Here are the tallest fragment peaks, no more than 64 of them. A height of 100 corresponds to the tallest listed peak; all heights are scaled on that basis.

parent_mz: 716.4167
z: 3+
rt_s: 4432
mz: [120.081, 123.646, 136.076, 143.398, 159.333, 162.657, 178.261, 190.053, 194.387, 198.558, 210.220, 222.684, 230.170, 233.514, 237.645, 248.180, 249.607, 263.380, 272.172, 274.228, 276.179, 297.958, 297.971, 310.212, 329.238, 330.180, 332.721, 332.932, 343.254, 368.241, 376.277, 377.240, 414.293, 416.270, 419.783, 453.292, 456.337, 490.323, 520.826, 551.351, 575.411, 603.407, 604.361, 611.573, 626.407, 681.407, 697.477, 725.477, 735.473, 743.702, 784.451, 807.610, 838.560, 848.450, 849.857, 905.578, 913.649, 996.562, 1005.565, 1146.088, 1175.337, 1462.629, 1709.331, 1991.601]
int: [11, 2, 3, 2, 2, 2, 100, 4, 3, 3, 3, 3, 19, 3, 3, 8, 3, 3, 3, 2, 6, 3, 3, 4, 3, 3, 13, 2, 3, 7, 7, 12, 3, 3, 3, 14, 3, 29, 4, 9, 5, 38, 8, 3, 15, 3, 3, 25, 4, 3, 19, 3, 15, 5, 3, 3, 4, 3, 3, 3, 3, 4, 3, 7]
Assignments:
y1: 376.277
y2: 490.323
y3: 604.361
y5: 848.450
b1: 329.238
b2: 416.270
b4: 626.407
b5: 725.477
b6: 838.560
y5-CH4SO: 784.451
a5: 697.477
int PLV: 310.212
Imm-F: 120.081
cleaved tag: 230.170
Likeliest peptide: (+229.16)-VSPLVLFSNLPM(+15.99)NNK(+229.16) (prob. 0.99)
Elemental formula: C92[13C]8H165N21[15N]2O26S
Calculated monoisotopic mass: 2146.2226 Da
Mass error: +2.6 ppm
Backbone bonds with an ion: 9 of 14
Order taken from the database: P3-L4, F7-L10, P11-M12

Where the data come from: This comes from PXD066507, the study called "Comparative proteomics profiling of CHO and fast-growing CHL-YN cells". Derived from Cricetulus griseus. Experimental condition: tmt channels: CHO-K1-IgG cells, CHL-YN-IgG cells, lung tissue (triplicates); fraction: 23. The digesting enzyme was trypsin. Acquired on Orbitrap Fusion Lumos with HCD.